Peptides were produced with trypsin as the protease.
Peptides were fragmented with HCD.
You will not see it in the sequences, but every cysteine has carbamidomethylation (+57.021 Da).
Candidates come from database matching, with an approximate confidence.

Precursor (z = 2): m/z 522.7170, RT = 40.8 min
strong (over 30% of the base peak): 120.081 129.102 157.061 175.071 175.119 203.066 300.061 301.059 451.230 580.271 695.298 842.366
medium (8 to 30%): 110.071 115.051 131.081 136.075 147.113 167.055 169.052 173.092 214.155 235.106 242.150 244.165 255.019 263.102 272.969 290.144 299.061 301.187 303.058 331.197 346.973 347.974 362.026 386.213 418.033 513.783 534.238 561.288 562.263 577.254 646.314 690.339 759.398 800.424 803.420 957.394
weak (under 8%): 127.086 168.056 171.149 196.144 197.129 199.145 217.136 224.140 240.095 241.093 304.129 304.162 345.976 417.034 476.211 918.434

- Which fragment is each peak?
  175.119 = y1, 304.162 = y2, 451.230 = y3, 580.271 = y4, 695.298 = y5, 842.366 = y6, 957.394 = y7, 203.066 = b2, 562.263 = y4-H2O, 175.071 = a2, 235.106 = internal DF-CO, 263.102 = internal DF, 120.081 = immonium F

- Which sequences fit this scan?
  SDFDEFER, 0.99

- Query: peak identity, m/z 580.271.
  The signal at m/z 580.271 corresponds to y4, namely the last 4 residues (EFER), charge 1+.

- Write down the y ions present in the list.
  y1, y2, y3, y4, y5, y6 and y7.

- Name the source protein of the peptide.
  Splicing factor U2AF 65 kDa subunit (U2AF2, P26368), residues 2 to 9.

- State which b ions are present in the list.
  b2.